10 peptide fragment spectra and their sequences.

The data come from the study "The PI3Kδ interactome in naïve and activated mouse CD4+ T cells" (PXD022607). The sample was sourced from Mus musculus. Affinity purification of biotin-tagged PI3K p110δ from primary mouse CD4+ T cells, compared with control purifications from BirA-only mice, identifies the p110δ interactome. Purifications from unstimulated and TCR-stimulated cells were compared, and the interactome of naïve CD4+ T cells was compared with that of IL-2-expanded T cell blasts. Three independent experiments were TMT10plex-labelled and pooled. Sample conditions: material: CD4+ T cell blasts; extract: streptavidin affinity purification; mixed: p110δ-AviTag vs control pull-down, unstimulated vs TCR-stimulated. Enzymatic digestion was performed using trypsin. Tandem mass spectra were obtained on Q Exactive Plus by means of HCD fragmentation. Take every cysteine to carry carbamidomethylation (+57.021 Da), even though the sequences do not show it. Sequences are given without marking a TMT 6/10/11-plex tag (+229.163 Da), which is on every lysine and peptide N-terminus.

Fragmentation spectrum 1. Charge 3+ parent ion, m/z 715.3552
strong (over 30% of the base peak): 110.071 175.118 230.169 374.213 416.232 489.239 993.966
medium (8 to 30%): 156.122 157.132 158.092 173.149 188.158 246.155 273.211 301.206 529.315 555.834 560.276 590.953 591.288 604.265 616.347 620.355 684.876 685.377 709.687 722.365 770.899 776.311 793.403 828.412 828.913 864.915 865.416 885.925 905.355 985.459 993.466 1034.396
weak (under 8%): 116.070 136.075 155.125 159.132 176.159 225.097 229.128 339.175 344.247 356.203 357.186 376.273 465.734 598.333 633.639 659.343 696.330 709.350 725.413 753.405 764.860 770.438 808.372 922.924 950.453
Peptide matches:
* ADLSHKEEGDDDQAR: 99%
Elemental formula: C82[13C]8H144N24[15N]2O34; Source protein: WD repeat and HMG-box DNA-binding protein 1 (Wdhd1, P59328); Observed mass: 2143.044 Da
Peak identities: imm(H) (110.071), y1-NH3 (158.092), y1 (175.118), int. SH (225.097), y2-NH3 (229.128), cleaved tag (230.169), y2 (246.155), a1 (273.211), b1 (301.206), y3-H2O (356.203), y3-NH3 (357.186), y3 (374.213), b2 (416.232), y4 (489.239), b3 (529.315), b6(2+) (555.834), b4-H2O (598.333), y5 (604.265), b4 (616.347), b7(2+) (620.355), b8(2+) (684.876), b8(2+)+i (685.377), y10(2+) (696.330), p-H2O(3+) (709.350), p-H2O(3+)+i (709.687), a5 (725.413), b5 (753.405), y11(2+) (764.860), b10(2+) (770.899), y7 (776.311), y12(2+) (808.372), b11(2+) (828.412), b11(2+)+i (828.913), y13(2+) (864.915), y13(2+)+i (865.416), b12(2+) (885.925), y8 (905.355), y9 (1034.396)

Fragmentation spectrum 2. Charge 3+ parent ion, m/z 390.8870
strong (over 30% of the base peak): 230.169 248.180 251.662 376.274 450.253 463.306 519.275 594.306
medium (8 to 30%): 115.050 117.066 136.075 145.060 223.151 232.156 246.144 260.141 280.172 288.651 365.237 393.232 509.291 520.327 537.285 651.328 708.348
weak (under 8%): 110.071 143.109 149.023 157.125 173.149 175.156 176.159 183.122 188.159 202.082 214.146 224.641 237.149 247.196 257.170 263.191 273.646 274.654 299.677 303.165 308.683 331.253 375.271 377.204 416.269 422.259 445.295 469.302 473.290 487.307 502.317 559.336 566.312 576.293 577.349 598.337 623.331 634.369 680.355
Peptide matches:
* YGSGGGSK: 99%
Elemental formula: C45[13C]8H85N11[15N]2O16; Source protein: Keratin, type II cytoskeletal 2 epidermal (KRT2, P35908); Observed mass: 1169.639 Da
Peak identities: int. GG (115.050), int. GS-CO (117.066), imm(Y) (136.075), int. GS (145.060), int. GSG (202.082), y2-H2O(2+) (223.151), cleaved tag (230.169), y2(2+) (232.156), y3-H2O(2+) (251.662), y4-H2O(2+) (280.172), y5-H2O(2+) (308.683), a1 (365.237), y1 (376.274), b1 (393.232), a2 (422.259), y2-H2O (445.295), b2 (450.253), y2 (463.306), y3-H2O (502.317), a3 (509.291), b3-H2O (519.275), y3 (520.327), b3 (537.285), y4-H2O (559.336), a4 (566.312), b4-H2O (576.293), y4 (577.349), b4 (594.306), a5 (623.331), y5 (634.369), b5 (651.328), a6 (680.355), b6 (708.348)

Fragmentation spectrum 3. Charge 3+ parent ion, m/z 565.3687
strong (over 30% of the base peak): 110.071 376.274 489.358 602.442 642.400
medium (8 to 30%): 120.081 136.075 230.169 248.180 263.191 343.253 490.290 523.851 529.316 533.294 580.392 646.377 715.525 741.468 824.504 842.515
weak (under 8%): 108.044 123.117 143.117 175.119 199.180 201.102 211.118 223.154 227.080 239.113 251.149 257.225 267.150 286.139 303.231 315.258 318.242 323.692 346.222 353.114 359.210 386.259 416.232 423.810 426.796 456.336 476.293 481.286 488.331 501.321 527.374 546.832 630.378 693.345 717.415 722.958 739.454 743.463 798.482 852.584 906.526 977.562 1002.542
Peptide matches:
* LLADVTHLLLK: 99%
Elemental formula: C74[13C]8H142N16[15N]2O19; Source protein: Protein zyg-11 homolog B (Zyg11b, Q3UFS0); Observed mass: 1693.084 Da
Peak identities: imm(H) (110.071), int. TH-CO (211.118), int. HL-CO (223.154), cleaved tag (230.169), int. TH (239.113), int. HL (251.149), int. ADV (286.139), a1 (315.258), b1 (343.253), y1 (376.274), y5(2+) (426.796), b2 (456.336), b7-H2O(2+) (481.286), y2 (489.358), b7(2+) (490.290), b3 (527.374), b8(2+) (546.832), y3 (602.442), b4 (642.400), y4 (715.525), b5 (741.468), b6-H2O (824.504), b6 (842.515), y5 (852.584)

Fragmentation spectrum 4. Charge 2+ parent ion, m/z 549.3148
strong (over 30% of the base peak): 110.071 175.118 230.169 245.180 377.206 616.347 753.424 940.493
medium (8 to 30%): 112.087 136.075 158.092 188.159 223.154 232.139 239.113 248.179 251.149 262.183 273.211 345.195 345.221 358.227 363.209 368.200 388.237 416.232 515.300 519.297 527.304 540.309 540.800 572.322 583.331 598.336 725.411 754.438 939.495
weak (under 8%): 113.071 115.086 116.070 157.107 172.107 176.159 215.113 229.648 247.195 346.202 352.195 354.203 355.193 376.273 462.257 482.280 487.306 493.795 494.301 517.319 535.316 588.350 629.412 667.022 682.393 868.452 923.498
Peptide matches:
* DAVTHIGR: 99%
Elemental formula: C44[13C]4H81N14[15N]O14; Source protein: Eukaryotic translation initiation factor 4E (Eif4e, P63073); Observed mass: 1096.615 Da
Peak identities: imm(H) (110.071), imm(R-NH3) (112.087), y1-H2O (157.107), y1-NH3 (158.092), y1 (175.118), y2-NH3 (215.113), int. HI-CO (223.154), cleaved tag (230.169), y2 (232.139), int. TH (239.113), int. HI (251.149), b1 (345.195), y3 (345.221), int. THI (352.195), b5-H2O(2+) (368.200), b5(2+) (377.206), a2 (388.237), b2 (416.232), b7(2+) (462.257), y4 (482.280), a3 (487.306), b3 (515.300), p-H2O(2+) (540.309), p-NH3(2+) (540.800), y5 (583.331), a4 (588.350), b4-H2O (598.336), b4 (616.347), y6 (682.393), y7 (753.424)

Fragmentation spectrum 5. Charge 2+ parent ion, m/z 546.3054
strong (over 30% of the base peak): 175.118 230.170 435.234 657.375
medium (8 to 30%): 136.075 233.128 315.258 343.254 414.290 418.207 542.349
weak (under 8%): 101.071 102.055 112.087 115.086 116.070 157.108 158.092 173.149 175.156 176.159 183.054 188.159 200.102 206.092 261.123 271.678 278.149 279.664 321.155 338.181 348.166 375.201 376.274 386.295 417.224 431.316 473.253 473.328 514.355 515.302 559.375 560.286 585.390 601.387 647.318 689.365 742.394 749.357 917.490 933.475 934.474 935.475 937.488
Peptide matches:
* LAQDPYR: 99%
Elemental formula: C46[13C]4H79N12[15N]O14; Source protein: Protein SON (Son, Q9QX47); Observed mass: 1090.596 Da
Peak identities: imm(Q) (101.071), imm(R-NH3) (112.087), imm(Y) (136.075), y1-H2O (157.108), y1-NH3 (158.092), y1 (175.118), int. AQ (200.102), cleaved tag (230.170), int. PY-CO (233.128), int. PY (261.123), a1 (315.258), y2-NH3 (321.155), y2 (338.181), b1 (343.254), a2 (386.295), b2 (414.290), y3-H2O (417.224), y3-NH3 (418.207), y3 (435.234), a3 (514.355), b3 (542.349), b4 (657.375), y6 (749.357), b6 (917.490)

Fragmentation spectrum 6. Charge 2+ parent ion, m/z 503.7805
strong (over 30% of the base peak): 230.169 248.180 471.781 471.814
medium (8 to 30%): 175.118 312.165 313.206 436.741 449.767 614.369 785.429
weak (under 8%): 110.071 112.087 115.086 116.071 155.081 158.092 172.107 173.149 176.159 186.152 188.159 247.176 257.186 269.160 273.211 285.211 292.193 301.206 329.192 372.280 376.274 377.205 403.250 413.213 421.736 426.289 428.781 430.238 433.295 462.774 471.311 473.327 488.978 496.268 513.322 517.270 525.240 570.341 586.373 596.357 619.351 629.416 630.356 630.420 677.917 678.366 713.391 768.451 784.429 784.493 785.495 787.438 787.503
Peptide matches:
* M(ox)LSTPGR: 90%
Elemental formula: C39[13C]4H76N11[15N]O13S; Source protein: TBC1 domain family member 1 (Tbc1d1, Q60949); Observed mass: 1005.546 Da
Peak identities: imm(R-NH3) (112.087), y1-NH3 (158.092), y1 (175.118), cleaved tag (230.169), y3-NH3 (312.165), y3 (329.192), b1 (377.205), y4-NH3 (413.213), b2-CH4SO (426.289), y4 (430.238), p-CH4SO(2+) (471.781), b3-CH4SO (513.322), y5 (517.270), b4-CH4SO (614.369), y6 (630.356), b4 (678.366)

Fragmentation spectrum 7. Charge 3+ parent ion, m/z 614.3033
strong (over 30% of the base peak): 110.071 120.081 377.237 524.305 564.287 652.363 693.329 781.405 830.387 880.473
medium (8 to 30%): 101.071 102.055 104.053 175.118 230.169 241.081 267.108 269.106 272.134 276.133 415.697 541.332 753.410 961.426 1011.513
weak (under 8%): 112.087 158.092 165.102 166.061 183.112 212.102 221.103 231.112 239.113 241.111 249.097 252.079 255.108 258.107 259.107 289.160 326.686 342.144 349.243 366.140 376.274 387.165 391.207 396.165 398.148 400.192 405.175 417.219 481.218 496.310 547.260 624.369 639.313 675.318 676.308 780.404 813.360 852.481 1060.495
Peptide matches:
* FFQEVMHEFQNR: 99%
Elemental formula: C81[13C]4H122N21[15N]O22S; Source protein: GTPase IMAP family member 4 (Gimap4, Q99JY3); Observed mass: 1839.888 Da
Peak identities: imm(Q) (101.071), imm(E) (102.055), imm(M) (104.053), imm(H) (110.071), imm(R-NH3) (112.087), imm(F) (120.081), y1-NH3 (158.092), y1 (175.118), cleaved tag (230.169), int. HE-CO (239.113), int. MH-CO (241.111), int. HE-H2O (249.097), int. QE (258.107), int. HE (267.108), int. MH (269.106), y2-NH3 (272.134), int. FQ (276.133), y2 (289.160), a1 (349.243), b1 (377.237), int. FQE-H2O (387.165), int. MHE (398.148), y3-NH3 (400.192), int. FQE (405.175), y6(2+) (415.697), y3 (417.219), y7(2+) (481.218), a2 (496.310), b2 (524.305), y4-NH3 (547.260), y4 (564.287), a3 (624.369), b8(2+) (639.313), b3 (652.363), y5-H2O (675.318), y5-NH3 (676.308), y5 (693.329), a4 (753.410), b4 (781.405), y6-NH3 (813.360), y6 (830.387), a5 (852.481), b5 (880.473), y7 (961.426), b6 (1011.513), y8 (1060.495)

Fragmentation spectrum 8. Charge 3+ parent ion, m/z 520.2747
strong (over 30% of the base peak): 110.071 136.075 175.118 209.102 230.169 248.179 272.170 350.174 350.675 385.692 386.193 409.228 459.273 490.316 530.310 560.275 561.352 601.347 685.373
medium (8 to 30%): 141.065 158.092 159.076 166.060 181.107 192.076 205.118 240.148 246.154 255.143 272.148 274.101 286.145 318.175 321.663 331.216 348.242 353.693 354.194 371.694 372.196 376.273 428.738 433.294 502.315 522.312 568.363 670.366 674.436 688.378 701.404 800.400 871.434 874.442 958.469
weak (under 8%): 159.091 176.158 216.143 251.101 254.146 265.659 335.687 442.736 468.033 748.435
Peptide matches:
* TQAASADYLHPR: 99%
Elemental formula: C65[13C]4H108N19[15N]O21; Source protein: Eukaryotic translation initiation factor 4E transporter (Eif4enif1, Q9EST3); Observed mass: 1557.802 Da
Peak identities: imm(H) (110.071), imm(Y) (136.075), int. AS-H2O (141.065), y1-NH3 (158.092), int. AS (159.076), y1 (175.118), y3(2+) (205.118), cleaved tag (230.169), y2-NH3 (255.143), y2 (272.170), int. SAD (274.101), b1 (331.216), y3 (409.228), b2 (459.273), a3 (502.315), y4 (522.312), b3 (530.310), b4 (601.347), b5-H2O (670.366), y5 (685.373), b5 (688.378), y6 (800.400), y7 (871.434), b7 (874.442), y8 (958.469)

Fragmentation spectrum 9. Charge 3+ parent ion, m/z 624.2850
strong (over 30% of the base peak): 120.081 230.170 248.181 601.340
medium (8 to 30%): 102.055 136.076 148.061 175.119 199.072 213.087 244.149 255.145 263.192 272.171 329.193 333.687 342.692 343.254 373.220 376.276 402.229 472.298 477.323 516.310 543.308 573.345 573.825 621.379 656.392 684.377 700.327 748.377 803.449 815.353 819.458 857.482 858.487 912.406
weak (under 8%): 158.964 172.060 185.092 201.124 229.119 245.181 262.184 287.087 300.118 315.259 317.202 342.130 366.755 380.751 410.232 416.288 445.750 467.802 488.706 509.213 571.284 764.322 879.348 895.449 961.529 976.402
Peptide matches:
* LEEM(ox)FPDEM(ox)DTPR: 99%
Elemental formula: C76[13C]4H124N17[15N]O29S2; Source protein: Pre-rRNA-processing protein TSR1 homolog (Tsr1, Q5SWD9); Observed mass: 1869.833 Da
Peak identities: imm(E) (102.055), imm(F) (120.081), y1 (175.119), cleaved tag (230.170), y2-NH3 (255.145), y2 (272.171), a1 (315.259), int. PDE (342.130), b1 (343.254), y3 (373.220), b2 (472.298), y8(2+) (488.706), y5-CH4SO (571.284), a3 (573.345), b3 (601.340), b4-CH4SO (684.377), y6-CH4SO (700.327), b4 (748.377), y6 (764.322), y7-CH4SO (815.353), y7 (879.348), b5 (895.449), y8-CH4SO (912.406), y8 (976.402)

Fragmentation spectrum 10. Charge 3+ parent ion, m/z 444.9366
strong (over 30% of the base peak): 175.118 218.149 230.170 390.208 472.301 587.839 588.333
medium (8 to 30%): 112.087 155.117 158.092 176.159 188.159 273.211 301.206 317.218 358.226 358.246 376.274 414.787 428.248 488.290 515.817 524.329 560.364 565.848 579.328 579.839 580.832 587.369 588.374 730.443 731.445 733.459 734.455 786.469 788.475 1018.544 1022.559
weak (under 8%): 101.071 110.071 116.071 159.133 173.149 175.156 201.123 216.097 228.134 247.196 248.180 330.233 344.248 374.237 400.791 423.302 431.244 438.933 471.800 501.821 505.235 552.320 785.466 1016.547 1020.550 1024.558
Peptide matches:
* QKLDSQR: 98%
Elemental formula: C51[13C]8H103N15[15N]2O17; Source protein: Eukaryotic translation initiation factor 3 subunit D (Eif3d, O70194); Observed mass: 1331.788 Da
Peak identities: imm(Q) (101.071), imm(R-NH3) (112.087), y1-NH3 (158.092), y1 (175.118), cleaved tag (230.170), a1 (330.233), b1 (358.226), b2(2+) (358.246), y3 (390.208), b3(2+) (414.787), p-H2O(3+) (438.933), b4(2+) (472.301), y6(2+) (488.290), y4 (505.235), b5(2+) (515.817)